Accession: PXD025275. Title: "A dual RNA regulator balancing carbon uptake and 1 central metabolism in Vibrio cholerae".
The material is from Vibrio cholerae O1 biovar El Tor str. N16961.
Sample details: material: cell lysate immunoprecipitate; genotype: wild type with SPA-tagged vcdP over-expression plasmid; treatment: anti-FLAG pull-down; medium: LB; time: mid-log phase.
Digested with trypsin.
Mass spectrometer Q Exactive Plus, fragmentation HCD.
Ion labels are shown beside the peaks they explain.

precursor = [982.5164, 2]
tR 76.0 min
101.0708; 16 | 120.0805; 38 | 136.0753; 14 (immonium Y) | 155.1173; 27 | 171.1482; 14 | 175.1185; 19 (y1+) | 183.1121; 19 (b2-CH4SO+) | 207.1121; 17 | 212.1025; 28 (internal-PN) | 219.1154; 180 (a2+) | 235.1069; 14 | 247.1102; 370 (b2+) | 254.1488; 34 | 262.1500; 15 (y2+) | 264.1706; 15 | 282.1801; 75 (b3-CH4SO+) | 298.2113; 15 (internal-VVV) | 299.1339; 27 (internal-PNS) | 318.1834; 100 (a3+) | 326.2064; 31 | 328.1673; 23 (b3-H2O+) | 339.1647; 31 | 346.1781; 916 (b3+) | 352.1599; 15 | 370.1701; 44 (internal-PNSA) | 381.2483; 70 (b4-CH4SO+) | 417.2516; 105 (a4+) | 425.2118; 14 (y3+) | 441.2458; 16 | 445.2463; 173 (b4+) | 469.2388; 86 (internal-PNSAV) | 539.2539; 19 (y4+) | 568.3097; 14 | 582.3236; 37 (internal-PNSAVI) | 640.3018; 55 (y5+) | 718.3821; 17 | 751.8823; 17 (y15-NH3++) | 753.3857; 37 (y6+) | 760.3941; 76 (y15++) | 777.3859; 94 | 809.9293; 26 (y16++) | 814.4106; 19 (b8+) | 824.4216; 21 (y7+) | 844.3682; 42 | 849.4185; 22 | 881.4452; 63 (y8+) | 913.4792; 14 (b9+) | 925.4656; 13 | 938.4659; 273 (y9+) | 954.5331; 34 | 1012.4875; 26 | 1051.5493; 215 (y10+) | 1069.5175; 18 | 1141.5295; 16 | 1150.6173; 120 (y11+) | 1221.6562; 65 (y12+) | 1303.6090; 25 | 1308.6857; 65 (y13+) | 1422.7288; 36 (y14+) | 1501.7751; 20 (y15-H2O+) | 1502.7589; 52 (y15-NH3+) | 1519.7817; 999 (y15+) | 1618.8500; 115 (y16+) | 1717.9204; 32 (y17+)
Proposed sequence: M(ox)VVVPNSAVIGGAITNYSR 0.99
Calculated monoisotopic mass: 1963.0197 Da
Mass error: -0.7 ppm
Intensity explained: 89%
Cleavages seen: 17 of 18
Source protein: Small-conductance mechanosensitive channel (VC_0480, Q9KUN5)
Residues: 168-186
Organism: Vibrio cholerae